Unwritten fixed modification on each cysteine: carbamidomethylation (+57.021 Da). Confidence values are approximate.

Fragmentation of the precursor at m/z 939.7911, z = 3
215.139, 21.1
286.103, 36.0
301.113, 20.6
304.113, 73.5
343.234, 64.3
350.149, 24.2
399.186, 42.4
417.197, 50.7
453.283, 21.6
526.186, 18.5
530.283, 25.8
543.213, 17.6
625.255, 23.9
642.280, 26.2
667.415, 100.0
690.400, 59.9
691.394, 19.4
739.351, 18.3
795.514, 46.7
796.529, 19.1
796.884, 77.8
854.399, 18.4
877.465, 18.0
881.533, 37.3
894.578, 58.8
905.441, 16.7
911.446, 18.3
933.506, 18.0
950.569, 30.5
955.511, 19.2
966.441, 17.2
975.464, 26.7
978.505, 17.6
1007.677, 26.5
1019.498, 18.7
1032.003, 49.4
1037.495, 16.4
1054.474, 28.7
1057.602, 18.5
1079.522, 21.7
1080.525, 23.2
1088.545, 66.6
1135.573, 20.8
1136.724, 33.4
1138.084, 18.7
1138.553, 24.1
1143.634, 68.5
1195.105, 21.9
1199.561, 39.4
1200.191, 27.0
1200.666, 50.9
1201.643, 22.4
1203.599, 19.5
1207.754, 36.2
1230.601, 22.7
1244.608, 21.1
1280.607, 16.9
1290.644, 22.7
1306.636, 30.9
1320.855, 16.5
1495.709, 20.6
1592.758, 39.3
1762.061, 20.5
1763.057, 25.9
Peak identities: y_5 = 690.400, y_7 +QH = 955.511, y_10 +SSD = 1244.608, y_12 +NH = 1495.709, y_13 +P = 1592.758, y_13++ = 796.884, y_14++ +D = 854.399, y_16++ +EL = 975.464, y_17++ +L = 1032.003, y_18++ +I = 1088.545, y_19++ +V = 1138.084, y_20++ +N = 1195.105, b_3 +AND = 301.113, b_5 +QN = 543.213, b_6 +V = 642.280, y_12-H2O++ = 739.351, y_16-H2O++ = 966.441, y_18-H2O++ = 1079.522, b_5-NH3 = 526.186, b_6-NH3 = 625.255
Call: ANDQNVILELDPNHSSDQHPWFLK (99%)
Mods: none
Elemental formula: C125H185N35O40
Backbone bonds with an ion: 12 of 23
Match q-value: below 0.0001
Precursor neutral mass: 2816.351 Da
Stretches of unproven order: A1-D3, E9-L10, N13-H14, S15-D17, Q18-H19, P20-K24
Probably mixed in: SDTLLGDSQHPSASVLAEIVKPNIPVK, charge 3, m/z 939.18; its peaks: b_3 = 304.113, y_3 = 343.234, b_4 = 417.197, b_5 = 530.283, y_6 = 667.415, y_7 = 795.514, y_8 = 894.578, b_10 = 1054.474

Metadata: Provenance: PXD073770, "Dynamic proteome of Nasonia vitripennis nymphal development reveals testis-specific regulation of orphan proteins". The sample was prepared from Nasonia vitripennis. Proteins were proteolysed with trypsin. Source instrument: Q Exactive HF.